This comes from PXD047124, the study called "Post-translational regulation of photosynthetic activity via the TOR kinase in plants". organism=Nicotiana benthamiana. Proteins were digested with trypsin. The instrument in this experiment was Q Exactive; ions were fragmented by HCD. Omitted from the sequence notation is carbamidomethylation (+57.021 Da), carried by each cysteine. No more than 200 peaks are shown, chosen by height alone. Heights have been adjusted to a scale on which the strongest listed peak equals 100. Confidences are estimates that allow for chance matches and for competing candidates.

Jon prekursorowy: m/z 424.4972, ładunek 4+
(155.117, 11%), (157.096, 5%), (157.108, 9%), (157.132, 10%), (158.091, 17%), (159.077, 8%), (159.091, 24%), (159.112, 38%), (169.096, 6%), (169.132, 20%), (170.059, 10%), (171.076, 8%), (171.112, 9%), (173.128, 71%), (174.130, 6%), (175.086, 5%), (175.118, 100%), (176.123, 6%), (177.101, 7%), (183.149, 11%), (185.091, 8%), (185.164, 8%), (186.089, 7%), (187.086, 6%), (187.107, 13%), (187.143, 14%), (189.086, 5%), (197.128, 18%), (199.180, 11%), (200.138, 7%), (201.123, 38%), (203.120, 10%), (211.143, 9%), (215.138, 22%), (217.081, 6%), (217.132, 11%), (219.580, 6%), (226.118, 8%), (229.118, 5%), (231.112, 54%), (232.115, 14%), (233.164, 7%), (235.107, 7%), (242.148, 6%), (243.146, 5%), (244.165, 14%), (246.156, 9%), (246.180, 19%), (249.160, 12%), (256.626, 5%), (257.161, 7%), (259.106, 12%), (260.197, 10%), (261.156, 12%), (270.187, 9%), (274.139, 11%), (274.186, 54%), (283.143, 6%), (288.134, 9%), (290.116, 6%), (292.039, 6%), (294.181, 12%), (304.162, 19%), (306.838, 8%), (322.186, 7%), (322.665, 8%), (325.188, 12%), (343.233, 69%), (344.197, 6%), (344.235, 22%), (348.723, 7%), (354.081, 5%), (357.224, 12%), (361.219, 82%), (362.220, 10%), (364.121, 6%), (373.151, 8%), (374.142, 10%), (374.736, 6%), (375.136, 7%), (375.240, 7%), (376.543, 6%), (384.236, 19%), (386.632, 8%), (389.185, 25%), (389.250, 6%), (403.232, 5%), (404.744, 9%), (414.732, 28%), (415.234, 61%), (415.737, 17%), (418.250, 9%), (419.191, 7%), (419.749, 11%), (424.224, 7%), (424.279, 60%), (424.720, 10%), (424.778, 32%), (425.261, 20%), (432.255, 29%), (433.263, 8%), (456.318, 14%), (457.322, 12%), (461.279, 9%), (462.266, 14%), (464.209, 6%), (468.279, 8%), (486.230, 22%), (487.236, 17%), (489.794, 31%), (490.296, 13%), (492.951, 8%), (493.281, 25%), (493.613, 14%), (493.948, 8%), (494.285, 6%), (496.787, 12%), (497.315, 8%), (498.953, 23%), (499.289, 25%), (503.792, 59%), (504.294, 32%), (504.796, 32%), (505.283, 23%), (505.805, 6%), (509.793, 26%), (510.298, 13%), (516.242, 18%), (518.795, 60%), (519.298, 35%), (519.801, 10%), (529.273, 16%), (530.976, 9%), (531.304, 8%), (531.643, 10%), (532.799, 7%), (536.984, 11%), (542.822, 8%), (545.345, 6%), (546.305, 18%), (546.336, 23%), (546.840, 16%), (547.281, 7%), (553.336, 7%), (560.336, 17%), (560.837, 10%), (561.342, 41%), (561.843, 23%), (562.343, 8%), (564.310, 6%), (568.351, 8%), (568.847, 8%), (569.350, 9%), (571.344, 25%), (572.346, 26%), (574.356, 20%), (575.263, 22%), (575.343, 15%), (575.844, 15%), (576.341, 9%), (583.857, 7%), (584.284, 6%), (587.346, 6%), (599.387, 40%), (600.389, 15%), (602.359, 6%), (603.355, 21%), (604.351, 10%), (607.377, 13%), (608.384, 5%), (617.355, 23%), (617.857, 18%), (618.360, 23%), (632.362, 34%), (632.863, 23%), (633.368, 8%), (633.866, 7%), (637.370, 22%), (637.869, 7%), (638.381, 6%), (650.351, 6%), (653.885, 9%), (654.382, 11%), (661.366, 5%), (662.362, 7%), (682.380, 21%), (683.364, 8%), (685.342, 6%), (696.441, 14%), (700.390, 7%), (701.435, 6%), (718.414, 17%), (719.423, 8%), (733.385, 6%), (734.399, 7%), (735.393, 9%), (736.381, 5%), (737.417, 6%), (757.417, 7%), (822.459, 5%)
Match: SIRPLDRPTINASVR
Match confidence: 99%
Elemental formula: C72H127N25O22 | Calculated mass: 1693.9588 Da | Matched intensity: 29% | Observed mass: 1693.960 Da
Fragment matches: y1-H2O = 157.108, y1-NH3 = 158.091, a2 = 173.128, a2 13C = 174.130, y1 = 175.118, y1 13C = 176.123, b2 = 201.123, y2-NH3 = 257.161, y2 = 274.186, y3-NH3 = 344.197, b3 = 357.224, y3 = 361.219, y3 13C = 362.220, y4-NH3 = 415.234, b7²⁺ = 419.749, y4 = 432.255, b8²⁺ = 468.279, y13³⁺ = 498.953, y13³⁺ 13C = 499.289, b9-H2O²⁺ = 509.793, b9-H2O²⁺ 13C = 510.298, b9²⁺ = 518.795, b9²⁺ 13C = 519.298, b9²⁺ 13C2 = 519.801, y5-NH3 = 529.273, y5 = 546.305, b10²⁺ = 575.343, b10²⁺ 13C = 575.844, b10²⁺ 13C2 = 576.341, b11²⁺ = 632.362, b11²⁺ 13C = 632.863, b11²⁺ 13C2 = 633.368, b11²⁺ 13C3 = 633.866, y12-NH3²⁺ = 661.366, b6 = 682.380